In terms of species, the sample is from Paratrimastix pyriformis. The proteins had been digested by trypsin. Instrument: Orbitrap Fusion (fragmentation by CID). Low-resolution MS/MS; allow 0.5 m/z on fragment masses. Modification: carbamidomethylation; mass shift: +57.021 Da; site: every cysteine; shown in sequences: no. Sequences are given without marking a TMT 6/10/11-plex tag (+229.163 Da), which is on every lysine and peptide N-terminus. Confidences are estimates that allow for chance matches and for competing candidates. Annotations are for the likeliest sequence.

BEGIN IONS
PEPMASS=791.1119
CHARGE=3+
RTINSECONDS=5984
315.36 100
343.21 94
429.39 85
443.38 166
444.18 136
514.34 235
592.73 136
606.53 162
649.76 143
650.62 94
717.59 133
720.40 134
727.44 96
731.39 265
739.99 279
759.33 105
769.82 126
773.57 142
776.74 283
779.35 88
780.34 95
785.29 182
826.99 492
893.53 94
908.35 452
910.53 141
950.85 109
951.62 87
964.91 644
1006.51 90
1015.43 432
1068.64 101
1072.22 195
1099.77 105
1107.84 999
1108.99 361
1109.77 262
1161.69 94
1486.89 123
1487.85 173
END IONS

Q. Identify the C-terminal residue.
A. The residue is arginine (R).

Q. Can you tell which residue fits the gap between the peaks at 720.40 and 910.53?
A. Delta = 190.13; match: tryptophan (W) with oxidation to kynurenine (residue mass 190.07).

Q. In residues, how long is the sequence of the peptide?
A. Peptide length = 16 residues.

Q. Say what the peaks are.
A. {"315.36": "a1", "343.21": "b1", "443.38": "a2 or b4 2+", "606.53": "b7 2+", "649.76": "b8 2+", "720.40": "y6", "731.39": "b9 2+", "785.29": "precursor-H2O 3+", "893.53": "y7-NH3", "908.35": "b11 2+", "910.53": "y7", "950.85": "y14 2+", "964.91": "b12 2+", "1015.43": "y15 2+", "1486.89": "y12"}

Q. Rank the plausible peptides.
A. IQGKPTQSYW(kyn)YLPTAR
ID confidence: strong